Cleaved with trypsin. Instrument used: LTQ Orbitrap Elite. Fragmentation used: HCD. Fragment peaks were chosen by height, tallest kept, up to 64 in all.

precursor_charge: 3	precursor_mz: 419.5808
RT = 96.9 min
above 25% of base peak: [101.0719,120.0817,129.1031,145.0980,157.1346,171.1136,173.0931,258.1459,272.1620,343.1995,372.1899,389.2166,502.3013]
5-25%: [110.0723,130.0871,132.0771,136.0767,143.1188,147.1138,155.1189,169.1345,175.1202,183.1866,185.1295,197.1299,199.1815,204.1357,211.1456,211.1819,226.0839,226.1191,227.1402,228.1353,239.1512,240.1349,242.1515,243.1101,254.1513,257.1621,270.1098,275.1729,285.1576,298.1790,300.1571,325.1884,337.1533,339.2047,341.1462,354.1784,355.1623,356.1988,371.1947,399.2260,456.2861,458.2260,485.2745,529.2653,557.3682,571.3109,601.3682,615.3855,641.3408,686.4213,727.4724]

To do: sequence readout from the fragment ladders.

The neutral mass is 1255.721 Da for the 3+ precursor at m/z 419.5808.

Beginning at water plus a proton (19.018), read the y ions from the C-terminus:
y1 147.1138: +128.0960 = K
y2 275.1729: +128.0591 = Q
y3 389.2166: +114.0437 = N
y4 502.3013: +113.0847 = L/I
y5 615.3855: +113.0842 = L/I
y6 686.4213: +71.0358 = A
Gap between the last y ion and the whole peptide (MH+): 570.31 = a stretch that the mass alone does not identify

The b series goes from the N-terminus, and its starting value is a proton (1.007):
b2 173.0931: +172.0858 = maybe A + T; order not shown
b3 272.1620: +99.0689 = V
b4 343.1995: +71.0375 = A
b5 456.2861: +113.0866 = L/I
b6 571.3109: +115.0248 = D

So far the sequence reads [172.0858]VALDALLNQK, with masses in place of the unread parts. Leu and Ile weigh the same, so both are written L.

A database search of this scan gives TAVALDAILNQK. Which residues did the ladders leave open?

172.0858: TA, 172.085 by calculation
Its calculated mass is 1255.714 Da, and the precursor gives 1255.721.

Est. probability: 99%
Matched peaks: 147.1138 y(1) +K; 275.1729 y(2) +Q; 389.2166 y(3) +N; 502.3013 y(4) +L; 615.3855 y(5) +I; 686.4213 y(6) +A; 173.0931 b(2) +TA; 272.1620 b(3) +V; 343.1995 b(4) +A; 456.2861 b(5) +L; 571.3109 b(6) +D; 129.1031 y(1)-18; 130.0871 y(1)-17; 257.1621 y(2)-18; 258.1459 y(2)-17; 372.1899 y(3)-17; 485.2745 y(4)-17; 254.1513 b(3)-18; 325.1884 b(4)-18; 145.0980 a(2); 143.1188 int. AV-28; 157.1346 int. AL-28; 171.1136 int. AV; 185.1295 int. AL; 228.1353 int. LN; 242.1515 int. AVA; 243.1101 int. NQ; 300.1571 int. ALD; 371.1947 int. ALDA; 399.2260 int. VALD; 101.0719 imm Q